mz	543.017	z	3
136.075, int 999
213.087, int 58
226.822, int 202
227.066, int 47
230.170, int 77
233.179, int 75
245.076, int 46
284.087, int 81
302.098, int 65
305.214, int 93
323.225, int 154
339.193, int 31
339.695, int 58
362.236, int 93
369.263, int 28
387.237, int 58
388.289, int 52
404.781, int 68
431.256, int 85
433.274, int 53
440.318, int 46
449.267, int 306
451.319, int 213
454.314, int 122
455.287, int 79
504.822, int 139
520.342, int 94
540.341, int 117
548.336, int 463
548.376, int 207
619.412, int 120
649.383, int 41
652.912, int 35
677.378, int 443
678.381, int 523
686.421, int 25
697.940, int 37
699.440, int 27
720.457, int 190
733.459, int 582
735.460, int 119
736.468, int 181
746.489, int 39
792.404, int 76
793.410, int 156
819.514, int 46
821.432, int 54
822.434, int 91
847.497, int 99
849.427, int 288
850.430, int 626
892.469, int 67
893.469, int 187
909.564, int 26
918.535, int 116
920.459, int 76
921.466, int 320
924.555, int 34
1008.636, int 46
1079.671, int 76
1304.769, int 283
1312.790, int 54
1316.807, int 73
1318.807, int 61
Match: (tmtpro)-K(tmtpro)EAAAPK(tmtpro) (very likely)
PTMs: a TMTpro tag on the N-terminus, a TMTpro tag on K1 and a TMTpro tag on K7
Theoretical neutral mass: 1626.0286 Da
Bonds covered: 4 of 6
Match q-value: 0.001
Order taken from the database: E2-A4
Fragment annotation:
451.319: y1
548.376: y2
619.412: y3
369.263: b1^2
1008.636: b4
504.822: b4^2
1079.671: b5
540.341: b5^2
305.214: tag ion

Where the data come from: The proteins were cleaved with trypsin. Tandem mass spectra were obtained on Orbitrap Fusion Lumos.